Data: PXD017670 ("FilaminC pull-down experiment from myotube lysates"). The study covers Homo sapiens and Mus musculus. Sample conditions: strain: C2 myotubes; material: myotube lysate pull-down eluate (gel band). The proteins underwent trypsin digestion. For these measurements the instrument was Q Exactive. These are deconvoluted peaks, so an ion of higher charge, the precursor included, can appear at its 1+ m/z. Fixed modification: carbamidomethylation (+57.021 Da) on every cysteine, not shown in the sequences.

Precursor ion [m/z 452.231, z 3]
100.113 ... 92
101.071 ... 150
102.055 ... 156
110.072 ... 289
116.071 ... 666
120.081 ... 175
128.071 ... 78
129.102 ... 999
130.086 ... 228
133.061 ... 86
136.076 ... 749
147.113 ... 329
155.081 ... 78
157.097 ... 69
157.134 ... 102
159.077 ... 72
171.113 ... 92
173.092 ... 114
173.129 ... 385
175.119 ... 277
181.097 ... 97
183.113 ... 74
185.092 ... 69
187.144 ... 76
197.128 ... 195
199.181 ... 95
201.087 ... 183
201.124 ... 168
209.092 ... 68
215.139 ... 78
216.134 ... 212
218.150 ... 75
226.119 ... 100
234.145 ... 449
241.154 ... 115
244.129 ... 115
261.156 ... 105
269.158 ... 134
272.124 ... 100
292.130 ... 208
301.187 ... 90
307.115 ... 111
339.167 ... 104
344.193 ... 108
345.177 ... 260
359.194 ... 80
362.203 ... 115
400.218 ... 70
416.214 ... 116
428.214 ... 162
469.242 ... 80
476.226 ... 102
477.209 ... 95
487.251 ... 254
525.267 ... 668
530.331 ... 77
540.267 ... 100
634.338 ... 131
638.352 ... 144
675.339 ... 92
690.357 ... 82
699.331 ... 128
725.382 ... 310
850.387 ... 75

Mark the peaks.
101.071 = immonium Q | 102.055 = immonium E | 129.102 = y1-H2O+ | 130.086 = y1-NH3+ | 136.076 = immonium Y | 147.113 = y1+ | 173.092 = y3-NH3++ | 173.129 = internal SL-CO | 183.113 = internal SL-H2O | 201.087 = internal AE | 201.124 = internal SL | 216.134 = b2+ | 234.145 = y2+ | 244.129 = b5++ | 269.158 = b3-H2O+ | 272.124 = internal AEA | 292.130 = internal YQ | 344.193 = y3-H2O+ | 345.177 = y3-NH3+ | 362.203 = y3+ | 400.218 = internal KAEA | 416.214 = b4+ | 469.242 = b5-H2O+ | 487.251 = b5+ | 525.267 = y4+ | 638.352 = y5+ | 699.331 = b7-H2O+ | 725.382 = y6+

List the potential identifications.
SKAEAE[+14.0157]SLYQSK
Confidence in the match: very likely, 90%

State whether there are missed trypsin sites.
It contains 1, located after K2.

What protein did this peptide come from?
Keratin, type II cytoskeletal 1 (KRT1, P04264, Homo sapiens), residues 365 to 376.

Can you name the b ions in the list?
b2, b4 and b5.